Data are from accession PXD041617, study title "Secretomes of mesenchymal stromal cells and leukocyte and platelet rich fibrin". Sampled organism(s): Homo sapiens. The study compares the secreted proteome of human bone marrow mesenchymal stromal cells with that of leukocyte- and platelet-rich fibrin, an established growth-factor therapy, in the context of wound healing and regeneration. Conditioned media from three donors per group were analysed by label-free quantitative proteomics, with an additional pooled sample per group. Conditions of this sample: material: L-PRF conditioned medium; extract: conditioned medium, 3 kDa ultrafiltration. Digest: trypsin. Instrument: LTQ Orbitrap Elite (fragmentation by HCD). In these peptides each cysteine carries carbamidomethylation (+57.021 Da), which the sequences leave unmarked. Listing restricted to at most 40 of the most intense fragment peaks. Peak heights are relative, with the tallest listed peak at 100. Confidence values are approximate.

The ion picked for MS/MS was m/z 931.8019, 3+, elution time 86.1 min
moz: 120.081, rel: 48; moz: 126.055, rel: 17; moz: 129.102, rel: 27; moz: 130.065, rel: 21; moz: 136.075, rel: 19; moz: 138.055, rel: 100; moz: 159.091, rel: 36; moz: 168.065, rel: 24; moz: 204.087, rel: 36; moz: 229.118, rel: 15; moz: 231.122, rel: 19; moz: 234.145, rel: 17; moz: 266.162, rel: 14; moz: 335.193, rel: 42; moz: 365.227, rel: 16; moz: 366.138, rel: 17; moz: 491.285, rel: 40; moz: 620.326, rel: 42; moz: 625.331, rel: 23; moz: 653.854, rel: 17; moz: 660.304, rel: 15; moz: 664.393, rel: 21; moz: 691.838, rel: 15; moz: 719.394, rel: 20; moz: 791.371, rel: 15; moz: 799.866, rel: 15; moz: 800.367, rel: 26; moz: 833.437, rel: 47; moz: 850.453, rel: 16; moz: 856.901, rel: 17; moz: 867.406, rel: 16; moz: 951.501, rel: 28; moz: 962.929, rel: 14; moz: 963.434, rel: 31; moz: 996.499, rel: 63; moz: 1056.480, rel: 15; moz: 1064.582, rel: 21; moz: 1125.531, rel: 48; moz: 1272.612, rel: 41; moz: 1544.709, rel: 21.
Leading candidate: KHVWLGETINAGSQFEYNVEGVTSK
Est. probability: 0.99
PTMs: none
Chemical formula: C125H189N33O40
Calculated mass: 2792.3770 Da
Error: +2.5 ppm
Matched intensity: 70%
Bond coverage: 17 of 24
Neutral mass: 2792.384 Da
Peak assignments:
234.15 → y2
335.19 → y3
491.29 → y5
620.33 → y6
719.39 → y7
833.44 → y8
996.50 → y9
1125.53 → y10
1272.61 → y11
1544.71 → y14
266.16 → b2
365.23 → b3
664.39 → b5
850.45 → b7
951.50 → b8
1064.58 → b9
625.33 → b11++
653.85 → b12++
129.10 → y1-H2O
691.84 → y12-H2O++
799.87 → y15-NH3++
856.90 → y16-NH3++
1056.48 → y20-H2O++
229.12 → int VE
120.08 → imm(F)
136.08 → imm(Y)
159.09 → imm(W)
800.37 → y15-NH3++ isotope